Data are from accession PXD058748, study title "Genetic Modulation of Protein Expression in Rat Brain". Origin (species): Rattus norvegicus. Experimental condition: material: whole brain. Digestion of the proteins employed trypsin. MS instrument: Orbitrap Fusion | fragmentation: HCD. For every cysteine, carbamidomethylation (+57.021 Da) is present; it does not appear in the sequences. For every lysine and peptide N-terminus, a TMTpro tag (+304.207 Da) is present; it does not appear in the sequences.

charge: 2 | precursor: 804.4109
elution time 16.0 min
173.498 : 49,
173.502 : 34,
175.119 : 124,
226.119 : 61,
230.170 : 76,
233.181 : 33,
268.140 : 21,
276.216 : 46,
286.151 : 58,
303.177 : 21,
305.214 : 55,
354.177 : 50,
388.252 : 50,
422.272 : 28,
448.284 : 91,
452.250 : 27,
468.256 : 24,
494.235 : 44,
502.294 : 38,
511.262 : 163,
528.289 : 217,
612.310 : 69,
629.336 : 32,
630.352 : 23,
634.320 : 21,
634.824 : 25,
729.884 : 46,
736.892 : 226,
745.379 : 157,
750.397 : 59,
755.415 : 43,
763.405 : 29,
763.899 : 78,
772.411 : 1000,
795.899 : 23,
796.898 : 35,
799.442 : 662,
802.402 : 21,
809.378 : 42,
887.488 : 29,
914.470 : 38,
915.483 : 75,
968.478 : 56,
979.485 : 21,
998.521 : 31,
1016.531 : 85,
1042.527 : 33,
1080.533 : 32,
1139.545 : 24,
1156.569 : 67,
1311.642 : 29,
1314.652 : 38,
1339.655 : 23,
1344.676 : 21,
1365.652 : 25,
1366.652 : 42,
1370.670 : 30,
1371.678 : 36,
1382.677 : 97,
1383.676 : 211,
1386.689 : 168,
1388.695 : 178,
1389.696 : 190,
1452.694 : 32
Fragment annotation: 175.119 is y1; 303.177 is y2; 528.289 is y4; 629.336 is y5; 799.442 is y7; 914.470 is y8; 1042.527 is y9; 1156.569 is y10; 452.250 is b1; 809.378 is b4; 979.485 is b6; 1080.533 is b7; 286.151 is y2-NH3; 511.262 is y4-NH3; 612.310 is y5-NH3; 1139.545 is y10-NH3; 502.294 is b2-CH4SO; 630.352 is b3-CH4SO; 745.379 is b4-CH4SO; 802.402 is b5-CH4SO; 915.483 is b6-CH4SO; 1016.531 is b7-CH4SO; 772.411 is p-CH4SO^2+; 795.899 is p-NH3^2+; 354.177 is internal PQQ; 305.214 is whole tag
Best hit: M(ox)NQDGLTPQQR
Conf.: very high
Also possible: none close
Precursor mass error: +0.9 ppm; Share of listed intensity explained: 57%; Cleavages seen: 8 of 10; From protein: Hippocalcin-like protein 4 (Hpcal4, P35332); Protein positions: 140-150; Organism: Rattus norvegicus; Measured neutral mass: 1606.807 Da; Residues whose order the peaks leave open: G5-L6, P8-Q9